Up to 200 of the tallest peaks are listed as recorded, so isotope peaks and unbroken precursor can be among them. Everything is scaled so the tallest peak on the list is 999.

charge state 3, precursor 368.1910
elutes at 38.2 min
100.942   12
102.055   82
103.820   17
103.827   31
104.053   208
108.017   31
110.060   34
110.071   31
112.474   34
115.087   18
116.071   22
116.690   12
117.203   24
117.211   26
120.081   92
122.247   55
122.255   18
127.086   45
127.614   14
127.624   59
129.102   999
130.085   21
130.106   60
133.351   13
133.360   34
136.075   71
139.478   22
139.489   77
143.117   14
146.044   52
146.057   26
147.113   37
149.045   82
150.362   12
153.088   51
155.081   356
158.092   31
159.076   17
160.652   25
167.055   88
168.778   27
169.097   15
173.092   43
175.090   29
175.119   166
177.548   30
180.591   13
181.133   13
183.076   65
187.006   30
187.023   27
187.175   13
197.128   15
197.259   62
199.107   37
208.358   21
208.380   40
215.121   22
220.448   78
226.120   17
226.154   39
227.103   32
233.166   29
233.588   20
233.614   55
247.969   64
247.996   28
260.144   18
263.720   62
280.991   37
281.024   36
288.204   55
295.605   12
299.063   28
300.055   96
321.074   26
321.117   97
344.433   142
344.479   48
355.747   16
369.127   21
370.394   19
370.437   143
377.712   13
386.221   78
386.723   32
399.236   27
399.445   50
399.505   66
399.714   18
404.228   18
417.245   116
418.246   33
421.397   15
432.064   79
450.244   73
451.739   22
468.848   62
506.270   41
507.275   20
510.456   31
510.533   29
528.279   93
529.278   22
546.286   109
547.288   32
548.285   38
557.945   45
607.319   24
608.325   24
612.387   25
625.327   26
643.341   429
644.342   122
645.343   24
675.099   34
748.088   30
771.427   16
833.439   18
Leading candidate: EAMKPEEIR, 99%
Molecular formula: C46H79N13O16S | Calculated monoisotopic mass: 1101.5488 Da | Bond coverage: 7 of 8 | Source protein: Alanine--tRNA ligase (alaS, Q8X3W8) | Position in protein: 602-610 | Measured neutral mass: 1101.551 Da | Peptide ends: one end was not made by the enzyme | Residues whose order the peaks leave open: E1-A2
Peaks accounted for:
102.055	a1
104.053	immonium M
158.092	y1-NH3
173.092	a2
175.119	y1
183.076	b2-H2O
288.204	y2
377.712	y6-NH3 2+
386.221	y6 2+
386.723	y6 2+ isotope
399.236	y3-H2O
417.245	y3
418.246	y3 isotope
451.739	y7 2+
528.279	y4-H2O
529.278	y4-H2O isotope
546.286	y4
547.288	y4 isotope
625.327	y5-H2O
643.341	y5
644.342	y5 isotope
645.343	y5 2nd isotope
771.427	y6

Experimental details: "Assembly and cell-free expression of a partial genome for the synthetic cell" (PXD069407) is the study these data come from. The protease here was trypsin. Mass spectrometer used: Q Exactive.